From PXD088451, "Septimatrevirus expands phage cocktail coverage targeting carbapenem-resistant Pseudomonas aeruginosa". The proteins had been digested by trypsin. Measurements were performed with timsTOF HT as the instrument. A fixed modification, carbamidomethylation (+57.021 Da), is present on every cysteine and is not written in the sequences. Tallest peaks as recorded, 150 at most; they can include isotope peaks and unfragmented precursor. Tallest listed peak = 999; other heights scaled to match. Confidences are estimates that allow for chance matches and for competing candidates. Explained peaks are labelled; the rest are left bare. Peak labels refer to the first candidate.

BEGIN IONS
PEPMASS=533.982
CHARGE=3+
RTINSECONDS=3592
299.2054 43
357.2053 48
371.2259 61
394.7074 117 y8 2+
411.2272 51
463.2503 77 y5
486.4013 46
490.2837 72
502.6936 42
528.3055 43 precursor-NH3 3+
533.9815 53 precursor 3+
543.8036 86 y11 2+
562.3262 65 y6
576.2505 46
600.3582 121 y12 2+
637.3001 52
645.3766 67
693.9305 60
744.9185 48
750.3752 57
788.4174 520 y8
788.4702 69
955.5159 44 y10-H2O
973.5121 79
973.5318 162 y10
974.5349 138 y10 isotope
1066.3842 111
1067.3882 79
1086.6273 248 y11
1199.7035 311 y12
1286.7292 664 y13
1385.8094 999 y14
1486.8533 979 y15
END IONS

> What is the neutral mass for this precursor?
Take the m/z, subtract 1.00728, multiply what remains by 3, and you get 1598.924 Da.

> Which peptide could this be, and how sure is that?
ITVSLLGKPEVTASGK
Match probability: 99%

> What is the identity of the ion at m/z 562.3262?
Peak at m/z 562.3262, assigned y6: the last 6 residues (VTASGK), charge 1+.

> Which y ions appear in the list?
y5, y6, y8, y10, y11, y12, y13, y14 and y15.